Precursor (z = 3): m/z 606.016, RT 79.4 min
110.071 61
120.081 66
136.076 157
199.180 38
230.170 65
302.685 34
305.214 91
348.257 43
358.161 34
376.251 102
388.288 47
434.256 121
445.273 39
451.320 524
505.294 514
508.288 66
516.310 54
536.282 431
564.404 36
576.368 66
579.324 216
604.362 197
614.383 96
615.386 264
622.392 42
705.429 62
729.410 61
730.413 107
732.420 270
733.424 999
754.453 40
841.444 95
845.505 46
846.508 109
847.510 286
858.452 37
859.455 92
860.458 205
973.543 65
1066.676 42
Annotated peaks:
451.320,y1
614.383,y2
729.410,y3
858.452,y4
434.256,b1
505.294,b2
604.362,b3
732.420,b4
845.505,b5
576.368,a3
358.161,internal LED
136.076,imm(Y)
305.214,whole tag
Plausible peptides:
1. [TMTpro]-EAVQLLEDYK[TMTpro] 99%
Mods: a TMTpro tag on the N-terminus and a TMTpro tag on K10; Formula: C70[13C]14H136N14[15N]4O25; Theoretical neutral mass: 1815.0275 Da; Matched intensity: 37%; Backbone bonds with an ion: 9 of 9; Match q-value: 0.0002; Protein match: Sideroflexin-5 (Sfxn5, Q8CFD0); Residues: 64-73; Taxon: Rattus norvegicus; Order taken from the database: none

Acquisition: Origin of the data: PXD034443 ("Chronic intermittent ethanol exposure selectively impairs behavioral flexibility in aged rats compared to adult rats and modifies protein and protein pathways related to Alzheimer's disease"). Taxon: Rattus norvegicus. The sample: material: hippocampus; time: young adult (8 weeks old at start); tmt mix: ethanol gavage and water gavage rats; fraction: 22. Digestion protease: trypsin. For these measurements the instrument was Q Exactive HF.